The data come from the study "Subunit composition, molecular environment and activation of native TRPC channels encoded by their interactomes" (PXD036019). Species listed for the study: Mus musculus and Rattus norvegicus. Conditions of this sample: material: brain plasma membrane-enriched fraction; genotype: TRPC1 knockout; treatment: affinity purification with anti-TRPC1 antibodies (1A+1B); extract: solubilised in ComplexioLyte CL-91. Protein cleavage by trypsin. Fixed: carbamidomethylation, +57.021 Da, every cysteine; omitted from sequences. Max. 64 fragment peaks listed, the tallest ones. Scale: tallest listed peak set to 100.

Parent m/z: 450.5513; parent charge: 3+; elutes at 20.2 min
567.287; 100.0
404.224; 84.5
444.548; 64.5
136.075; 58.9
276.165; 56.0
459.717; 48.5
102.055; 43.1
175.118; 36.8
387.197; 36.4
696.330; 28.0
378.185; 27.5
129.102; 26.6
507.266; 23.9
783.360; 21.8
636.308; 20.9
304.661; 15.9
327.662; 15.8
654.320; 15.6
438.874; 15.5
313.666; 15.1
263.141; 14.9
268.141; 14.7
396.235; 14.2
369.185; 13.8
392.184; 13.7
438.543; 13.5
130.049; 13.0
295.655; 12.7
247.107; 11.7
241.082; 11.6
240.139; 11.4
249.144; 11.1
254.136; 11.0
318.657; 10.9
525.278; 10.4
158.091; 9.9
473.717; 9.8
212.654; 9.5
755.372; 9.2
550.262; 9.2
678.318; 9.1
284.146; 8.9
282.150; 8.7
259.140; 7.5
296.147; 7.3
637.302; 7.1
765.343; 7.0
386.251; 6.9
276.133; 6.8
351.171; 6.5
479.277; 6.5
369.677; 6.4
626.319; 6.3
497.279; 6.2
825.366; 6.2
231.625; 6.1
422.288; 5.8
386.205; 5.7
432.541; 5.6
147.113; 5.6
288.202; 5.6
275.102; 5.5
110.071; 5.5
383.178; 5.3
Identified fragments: 175.12 [y1 +R] | 276.17 [y2 +T] | 404.22 [y3 +Q] | 567.29 [y4 +Y] | 284.15 [y4²⁺] | 696.33 [y5 +E] | 825.37 [y6 +E] | 268.14 [b2 +[Gln->pyro-Glu]-QR] | 396.24 [b3 +K] | 525.28 [b4 +E] | 263.14 [b4²⁺] | 654.32 [b5 +E] | 327.66 [b5²⁺] | 783.36 [b6 +E] | 392.18 [b6²⁺] | 473.72 [b7²⁺ +Y] | 158.09 [y1-NH3] | 259.14 [y2-NH3] | 387.20 [y3-NH3] | 550.26 [y4-NH3] | 678.32 [y5-H2O] | 507.27 [b4-H2O] | 254.14 [b4-H2O²⁺] | 636.31 [b5-H2O] | 318.66 [b5-H2O²⁺] | 765.34 [b6-H2O] | 383.18 [b6-H2O²⁺] | 497.28 [a4] | 626.32 [a5] | 755.37 [a6] | 444.55 [prec-H2O³⁺] | 102.06 [Imm-E] | 136.08 [Imm-Y] | 637.30 [b5-H2O 13C]
Likeliest peptide: [Gln->pyro-Glu]-QRKEEEYQTR
Estimated confidence: very high
Modifications: cyclisation to pyroglutamate on the N-terminus
Formula: C56H88N18O21
Explained intensity: 69%